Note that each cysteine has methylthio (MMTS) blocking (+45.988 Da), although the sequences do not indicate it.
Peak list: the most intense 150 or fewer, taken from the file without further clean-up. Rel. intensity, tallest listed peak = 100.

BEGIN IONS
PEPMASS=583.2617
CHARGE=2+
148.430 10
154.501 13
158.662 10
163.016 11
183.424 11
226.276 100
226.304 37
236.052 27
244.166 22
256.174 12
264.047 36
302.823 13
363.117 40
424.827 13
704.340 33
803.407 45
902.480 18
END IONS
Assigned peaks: 236.05 a2, 244.17 y2, 264.05 b2, 363.12 b3, 704.34 y7, 803.41 y8, 902.48 y9
Suggested sequence: NCVVGSQGMPK (confidence 90%)
PTMs: only the fixed ones; Calculated mass: 1164.5090 Da; Bonds covered: 4 of 10; Protein: T-complex protein 1 subunit alpha (TCP1, P17987); Taxon: Homo sapiens; Measured neutral mass: 1164.509 Da; Specificity: one end was not made by the enzyme; Order taken from the database: N1-C2, G5-M9, P10-K11

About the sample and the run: Species of origin: Homo sapiens. Proteolytic enzyme: trypsin. Mass spectrometer used: Q Exactive HF-X.